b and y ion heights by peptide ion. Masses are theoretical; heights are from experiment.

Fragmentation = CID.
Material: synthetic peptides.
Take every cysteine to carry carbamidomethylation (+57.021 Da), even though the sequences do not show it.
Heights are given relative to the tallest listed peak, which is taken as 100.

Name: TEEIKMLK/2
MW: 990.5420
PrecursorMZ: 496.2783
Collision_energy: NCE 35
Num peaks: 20
147.113 3 y1
231.098 32 b2
260.170 4 y4++
260.197 4 y2
301.163 1 b5++
316.712 1 y5++
360.140 17 b3
366.683 1 b6++
381.233 8 y6++
391.237 16 y3
423.225 1 b7++
445.754 14 y7++
473.224 8 b4
519.332 18 y4
601.319 2 b5
632.416 30 y5
732.360 7 b6
761.459 100 y6
845.444 22 b7
890.502 3 y7

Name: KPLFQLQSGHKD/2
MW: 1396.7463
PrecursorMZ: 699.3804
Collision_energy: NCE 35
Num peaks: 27
226.155 2 b2
262.140 7 y2
339.239 3 b3
364.229 1 b6++
399.199 3 y3
428.258 1 b7++
456.220 3 y4
486.307 6 b4
500.285 1 b9++
530.265 3 y9++
543.252 7 y5
568.814 16 b10++
586.807 3 y10++
614.366 8 b5
632.862 100 b11++
635.333 37 y11++
671.311 6 y6
727.450 6 b6
784.395 5 y7
855.509 6 b7
912.453 7 y8
942.541 4 b8
999.562 8 b9
1059.522 15 y9
1136.621 19 b10
1172.606 9 y10
1269.659 6 y11

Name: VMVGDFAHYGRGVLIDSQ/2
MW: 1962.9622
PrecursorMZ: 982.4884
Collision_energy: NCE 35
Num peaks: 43
330.185 1 b3
349.135 1 y3
387.206 1 b4
462.219 1 y4
502.233 2 b5
539.245 1 b10++
554.293 3 y10++
575.304 3 y5
617.295 1 b11++
622.823 1 y11++
645.806 3 b12++
649.301 2 b6
658.341 1 y12++
674.372 1 y6
695.340 16 b13++
720.339 3 b7
731.393 3 y7
731.875 3 y13++
751.882 39 b14++
789.389 1 y14++
808.424 39 b15++
817.900 7 y15++
857.397 15 b8
865.938 100 b16++
867.434 9 y16++
887.495 4 y8
932.954 3 y17++
944.516 19 y9
1020.461 13 b9
1077.482 2 b10
1107.579 20 y10
1233.583 7 b11
1244.638 18 y11
1290.605 2 b12
1315.675 8 y12
1389.673 15 b13
1462.744 6 y13
1502.757 9 b14
1577.771 1 y14
1615.841 2 b15
1634.792 3 y15
1730.868 2 b16
1733.861 1 y16

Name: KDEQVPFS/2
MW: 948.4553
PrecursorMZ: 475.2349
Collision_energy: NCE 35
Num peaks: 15
244.129 1 b2
251.119 1 b4++
253.118 3 y2
300.653 1 b5++
350.171 82 y3
373.172 1 b3
422.714 10 b7++
449.239 8 y4
501.230 6 b4
577.298 1 y5
600.299 100 b5
697.352 4 b6
706.341 1 y6
821.368 1 y7
844.420 16 b7

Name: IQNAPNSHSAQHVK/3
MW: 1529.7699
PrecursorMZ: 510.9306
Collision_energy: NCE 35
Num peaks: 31
147.113 1 y1
192.124 1 y3++
242.150 10 b2
246.181 1 y2
291.672 1 y5++
335.188 1 y6++
356.193 1 b3
383.240 1 y3
403.717 1 y7++
427.230 2 b4
447.233 1 y8++
475.228 2 b9++
504.254 8 y9++
510.746 1 b10++
552.781 19 y10++
574.776 1 b11++
582.336 1 y5
588.299 11 y11++
638.326 1 b6
643.305 1 b12++
645.321 100 y12++
669.368 2 y6
692.839 2 b13++
709.350 9 y13++
725.358 1 b7
806.427 1 y7
893.459 1 y8
949.449 1 b9
1007.502 1 y9
1020.486 1 b10
1104.554 1 y10

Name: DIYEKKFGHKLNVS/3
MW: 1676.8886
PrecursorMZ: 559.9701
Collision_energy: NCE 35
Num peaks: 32
205.118 1 y2
229.118 6 b2
319.161 1 y3
325.163 1 b5++
349.203 2 y6++
377.714 1 y7++
389.211 1 b6++
392.182 2 b3
432.245 1 y4
451.248 4 y8++
491.256 1 b8++
559.785 1 b9++
560.340 1 y5
579.343 12 y10++
623.833 5 b10++
643.864 11 y11++
649.319 2 b5
680.375 3 b11++
697.399 2 y6
725.396 100 y12++
737.396 12 b12++
754.421 3 y7
777.414 4 b6
781.938 2 y13++
786.930 28 b13++
901.489 2 y8
924.483 1 b7
981.504 1 b8
1029.584 1 y9
1118.563 1 b9
1157.679 1 y10
1246.658 1 b10

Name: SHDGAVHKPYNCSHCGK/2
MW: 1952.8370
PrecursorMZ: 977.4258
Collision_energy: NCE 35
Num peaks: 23
364.165 11 y3
468.184 8 b5
501.224 4 y4
513.200 4 y8++
567.252 13 b6
588.256 7 y5
704.311 27 b7
748.286 8 y6
779.356 4 y13++
807.867 59 y14++
832.406 44 b8
862.329 5 y7
904.373 4 b16++
929.459 23 b9
933.910 6 y16++
1092.522 7 b10
1122.446 100 y9
1250.541 14 y10
1366.596 7 b12
1387.599 15 y11
1453.628 4 b13
1614.726 5 y14
1729.753 3 y15

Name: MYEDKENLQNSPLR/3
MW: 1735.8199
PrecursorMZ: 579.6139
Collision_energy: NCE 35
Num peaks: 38
175.119 1 y1
193.132 1 y3++
236.648 1 y4++
288.203 1 y2
293.669 1 y5++
295.111 11 b2
334.141 1 b5++
357.698 2 y6++
385.256 6 y3
398.663 1 b6++
414.240 2 y7++
424.154 3 b3
455.684 1 b7++
471.262 1 y8++
472.288 8 y4
512.226 5 b8++
535.783 3 y9++
539.181 2 b4
586.331 18 y5
599.831 3 y10++
633.277 4 b10++
657.344 17 y11++
667.276 1 b5
676.793 5 b11++
714.389 18 y6
721.865 100 y12++
725.319 1 b12++
781.861 1 b13++
796.318 1 b6
803.397 58 y13++
827.473 1 y7
910.361 3 b7
941.516 1 y8
1023.445 3 b8
1070.559 1 y9
1151.504 1 b9
1265.547 1 b10
1352.579 1 b11

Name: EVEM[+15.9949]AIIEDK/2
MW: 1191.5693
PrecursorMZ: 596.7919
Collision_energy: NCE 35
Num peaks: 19
229.118 2 b2
262.140 21 y2
358.161 1 b3
391.182 55 y3
418.215 2 y7++
482.736 21 y8++
504.266 100 y4
505.196 13 b4
532.271 2 y9++
576.233 3 b5
617.350 20 y5
688.388 23 y6
689.317 13 b6
802.401 9 b7
835.423 12 y7
931.444 5 b8
964.466 16 y8
1046.471 2 b9
1063.534 1 y9

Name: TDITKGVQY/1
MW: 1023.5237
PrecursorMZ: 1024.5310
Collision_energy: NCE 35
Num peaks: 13
310.140 1 y2
330.166 3 b3
409.208 1 y3
431.214 21 b4
466.230 1 y4
559.309 15 b5
594.325 31 y5
616.330 21 b6
695.372 23 y6
715.398 100 b7
808.456 54 y7
843.457 58 b8
923.483 1 y8

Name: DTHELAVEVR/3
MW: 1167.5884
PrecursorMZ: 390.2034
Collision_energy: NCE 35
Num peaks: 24
175.119 10 y1
202.119 3 y3++
217.082 1 b2
251.653 64 y4++
274.187 30 y2
287.171 10 y5++
298.637 8 b5++
334.156 50 b6++
354.141 4 b3
383.690 39 b7++
403.230 100 y3
408.235 1 y7++
448.211 12 b8++
476.764 5 y8++
483.183 3 b4
502.298 60 y4
527.288 2 y9++
573.336 9 y5
596.267 14 b5
667.305 52 b6
686.420 1 y6
766.373 5 b7
815.462 1 y7
895.416 1 b8

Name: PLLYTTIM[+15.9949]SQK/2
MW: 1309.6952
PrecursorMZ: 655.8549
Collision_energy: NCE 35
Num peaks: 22
211.144 28 b2
275.171 2 y2
324.228 34 b3
362.189 12 y6++
362.203 12 y3
487.292 22 b4
494.244 3 y8++
509.239 29 y4
550.786 13 y9++
588.339 14 b5
607.328 4 y10++
622.323 17 y5
689.387 5 b6
723.371 34 y6
802.471 7 b7
824.418 82 y7
949.506 9 b8
987.482 100 y8
1036.538 11 b9
1100.566 91 y9
1164.597 19 b10
1213.650 6 y10